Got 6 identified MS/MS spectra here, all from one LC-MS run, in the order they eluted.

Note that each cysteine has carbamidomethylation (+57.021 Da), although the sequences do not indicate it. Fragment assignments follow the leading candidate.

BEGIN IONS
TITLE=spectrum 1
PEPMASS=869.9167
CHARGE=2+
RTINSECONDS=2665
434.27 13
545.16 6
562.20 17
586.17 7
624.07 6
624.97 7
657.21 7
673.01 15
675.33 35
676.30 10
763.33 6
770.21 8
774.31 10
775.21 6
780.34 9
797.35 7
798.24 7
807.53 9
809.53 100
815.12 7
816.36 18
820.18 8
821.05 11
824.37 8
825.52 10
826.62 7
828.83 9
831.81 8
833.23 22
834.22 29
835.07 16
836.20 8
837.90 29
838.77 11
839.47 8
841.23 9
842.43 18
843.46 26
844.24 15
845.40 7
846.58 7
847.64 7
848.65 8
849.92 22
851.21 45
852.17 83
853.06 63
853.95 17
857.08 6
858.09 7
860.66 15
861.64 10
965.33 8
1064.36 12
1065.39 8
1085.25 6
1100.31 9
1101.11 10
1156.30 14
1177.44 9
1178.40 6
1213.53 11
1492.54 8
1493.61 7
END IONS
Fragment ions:
434.27 y4
545.16 y5-NH3
562.20 y5
657.21 y6-H2O
675.33 y6
676.30 y6 13C
774.31 y7
775.21 y7 13C
834.22 b7-H2O
835.07 b7-H2O 13C
852.17 b7
860.66 precursor-H2O^2
965.33 b8
1064.36 b9
1065.39 b9 13C
1177.44 b10
1178.40 b10 13C
1492.54 y13
1493.61 y13 13C
Match: VM(+15.99)VEDDM(+15.99)LVIQGETK
Estimated probability: 0.99

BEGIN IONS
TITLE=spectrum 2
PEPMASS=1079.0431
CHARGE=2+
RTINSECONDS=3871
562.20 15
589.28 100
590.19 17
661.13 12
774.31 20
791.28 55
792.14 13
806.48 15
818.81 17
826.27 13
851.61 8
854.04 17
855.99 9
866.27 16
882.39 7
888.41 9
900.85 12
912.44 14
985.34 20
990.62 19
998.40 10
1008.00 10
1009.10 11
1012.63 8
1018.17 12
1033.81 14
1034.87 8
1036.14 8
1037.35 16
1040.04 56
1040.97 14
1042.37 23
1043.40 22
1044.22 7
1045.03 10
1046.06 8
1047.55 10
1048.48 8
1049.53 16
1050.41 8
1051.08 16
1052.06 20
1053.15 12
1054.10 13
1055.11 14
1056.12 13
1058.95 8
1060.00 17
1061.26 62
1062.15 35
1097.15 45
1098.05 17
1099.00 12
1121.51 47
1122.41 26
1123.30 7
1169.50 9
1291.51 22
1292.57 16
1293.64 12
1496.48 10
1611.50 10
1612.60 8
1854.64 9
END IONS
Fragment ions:
562.20 y5
589.28 b5-H2O
590.19 b5-H2O 13C
661.13 y6
774.31 y7
855.99 y16^2
866.27 b8
912.44 y17^2
1121.51 y10
1122.41 y10 13C
1291.51 y12
1292.57 y12 13C
1496.48 b14
1854.64 b18
Match: YGLLCGSDGLPHLIVSGDQR
Estimated probability: 0.90

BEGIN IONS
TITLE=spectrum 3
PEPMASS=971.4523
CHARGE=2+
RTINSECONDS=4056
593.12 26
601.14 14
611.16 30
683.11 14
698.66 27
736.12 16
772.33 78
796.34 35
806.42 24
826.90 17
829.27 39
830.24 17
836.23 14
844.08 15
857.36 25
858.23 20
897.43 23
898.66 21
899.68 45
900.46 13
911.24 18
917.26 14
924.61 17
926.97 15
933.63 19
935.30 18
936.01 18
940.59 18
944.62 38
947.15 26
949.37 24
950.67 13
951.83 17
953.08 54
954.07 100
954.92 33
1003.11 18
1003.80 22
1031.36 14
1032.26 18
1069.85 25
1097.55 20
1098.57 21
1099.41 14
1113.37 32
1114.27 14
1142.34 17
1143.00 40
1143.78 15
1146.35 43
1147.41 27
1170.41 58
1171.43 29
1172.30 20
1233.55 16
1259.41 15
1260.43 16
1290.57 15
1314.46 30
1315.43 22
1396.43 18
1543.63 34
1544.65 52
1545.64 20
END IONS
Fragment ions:
683.11 b5
772.33 y6
796.34 b6
829.27 y7
830.24 y7 13C
857.36 y14^2
911.24 b7
1031.36 y9
1113.37 b9
1114.27 b9 13C
1146.35 y10
1147.41 y10 13C
1170.41 b10
1171.43 b10 13C
1259.41 y11
1396.43 y12
Match: VEWMHIDMAGPVWNEK
Estimated probability: 0.99

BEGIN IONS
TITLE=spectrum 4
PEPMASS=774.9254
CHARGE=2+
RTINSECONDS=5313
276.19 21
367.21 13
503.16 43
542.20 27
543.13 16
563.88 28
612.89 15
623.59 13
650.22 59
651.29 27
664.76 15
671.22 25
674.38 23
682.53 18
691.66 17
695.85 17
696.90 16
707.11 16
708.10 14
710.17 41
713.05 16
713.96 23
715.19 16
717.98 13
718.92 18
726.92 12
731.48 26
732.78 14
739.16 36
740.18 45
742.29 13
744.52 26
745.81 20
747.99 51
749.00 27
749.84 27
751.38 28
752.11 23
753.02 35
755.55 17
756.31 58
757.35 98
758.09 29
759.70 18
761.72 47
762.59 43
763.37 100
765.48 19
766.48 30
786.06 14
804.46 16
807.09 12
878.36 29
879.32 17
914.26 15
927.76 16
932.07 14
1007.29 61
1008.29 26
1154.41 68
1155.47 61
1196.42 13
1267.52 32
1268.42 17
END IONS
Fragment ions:
276.19 y2
367.21 a4
503.16 y4
542.20 b5
650.22 y5
651.29 y5 13C
671.22 b6
739.16 y12^2
763.37 y6
878.36 y7
879.32 y7 13C
1007.29 y8
1008.29 y8 13C
1154.41 y9
1155.47 y9 13C
1267.52 y10
1268.42 y10 13C
Match: APLLFEDIFNITR
Estimated probability: 0.99

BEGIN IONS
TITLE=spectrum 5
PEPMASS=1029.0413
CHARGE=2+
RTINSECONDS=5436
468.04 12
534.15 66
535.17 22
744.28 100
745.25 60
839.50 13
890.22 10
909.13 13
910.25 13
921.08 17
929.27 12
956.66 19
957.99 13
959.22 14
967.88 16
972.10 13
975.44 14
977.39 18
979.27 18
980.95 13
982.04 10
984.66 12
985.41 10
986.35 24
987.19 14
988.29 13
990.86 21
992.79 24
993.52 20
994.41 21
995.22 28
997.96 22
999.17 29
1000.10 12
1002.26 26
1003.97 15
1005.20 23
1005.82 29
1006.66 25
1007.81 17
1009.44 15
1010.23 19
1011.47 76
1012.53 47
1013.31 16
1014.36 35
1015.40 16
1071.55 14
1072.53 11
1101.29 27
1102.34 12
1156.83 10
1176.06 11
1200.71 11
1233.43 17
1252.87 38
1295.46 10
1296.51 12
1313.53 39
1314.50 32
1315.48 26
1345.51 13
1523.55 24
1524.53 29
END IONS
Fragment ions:
468.04 b5-H2O
534.15 y4
535.17 y4 13C
744.28 y6
745.25 y6 13C
929.27 y8
986.35 y9
987.19 y9 13C
1071.55 b10
1072.53 b10 13C
1101.29 y10
1102.34 y10 13C
1295.46 b13-H2O
1296.51 b13-NH3
1313.53 b13
1314.50 b13 13C
1345.51 y12
1523.55 b15
Match: ISLGDILLMDGGQPLPFDR
Estimated probability: 0.90

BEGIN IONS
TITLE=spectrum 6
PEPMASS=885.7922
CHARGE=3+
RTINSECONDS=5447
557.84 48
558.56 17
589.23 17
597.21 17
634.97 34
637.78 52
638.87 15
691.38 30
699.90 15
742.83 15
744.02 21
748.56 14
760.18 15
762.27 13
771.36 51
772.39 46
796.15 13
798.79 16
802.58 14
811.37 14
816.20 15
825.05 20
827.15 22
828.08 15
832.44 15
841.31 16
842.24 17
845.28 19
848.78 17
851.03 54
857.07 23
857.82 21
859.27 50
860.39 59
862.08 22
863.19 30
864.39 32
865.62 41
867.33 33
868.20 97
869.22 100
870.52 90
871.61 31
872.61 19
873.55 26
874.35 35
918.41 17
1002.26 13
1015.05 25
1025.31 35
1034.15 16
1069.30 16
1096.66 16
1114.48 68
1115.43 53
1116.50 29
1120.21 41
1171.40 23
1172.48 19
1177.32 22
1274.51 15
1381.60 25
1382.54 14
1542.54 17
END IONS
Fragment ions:
557.84 y10^2
589.23 y5
634.97 b12^2
637.78 y11^2
691.38 b13^2
742.83 y13^2
771.36 b14^2
857.82 y15^2
869.22 b16^2
918.41 y8
1025.31 b19-H2O^2
1034.15 b19^2
1096.66 y10-H2O
1114.48 y10
1115.43 y10 13C
1274.51 y11
1381.60 b13
1382.54 b13 13C
Match: VPVLFITGDNDPLCPVDTLAELEK
Estimated probability: 0.90

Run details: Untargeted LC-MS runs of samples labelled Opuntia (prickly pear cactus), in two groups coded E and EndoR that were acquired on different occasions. The protease used was trypsin. These are CID spectra. Fragment tolerance: 0.5 m/z.